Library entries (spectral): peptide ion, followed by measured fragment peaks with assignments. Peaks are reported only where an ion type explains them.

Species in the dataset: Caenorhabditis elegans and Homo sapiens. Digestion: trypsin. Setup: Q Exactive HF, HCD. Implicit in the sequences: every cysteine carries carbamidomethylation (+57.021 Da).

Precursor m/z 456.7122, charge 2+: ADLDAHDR
-----
86.097	100.0 <L/I immonium>
110.072	14.8 <H immonium>
112.087	4.0 <R-NH3 immonium>
159.076	20.0 <a2>
175.119	37.3 <y1>
187.071	22.5 <b2>
249.625	14.3 <y4^2>
290.145	11.4 <y2>
300.156	3.1 <b3>
307.137	13.7 <y5^2>
324.130	3.5 <int DAH>
354.673	3.1 <y6-H2O^2>
363.681	14.1 <y6^2>
415.179	3.1 <b4>
421.194	8.2 <y7^2>
427.204	18.7 <y3>
481.217	4.0 <y4-NH3>
498.242	37.3 <y4>
595.263	3.1 <y5-H2O>
596.240	3.1 <y5-NH3>
613.269	46.3 <y5>
726.355	11.7 <y6>
841.382	3.9 <y7>
-----
P(correct): 99%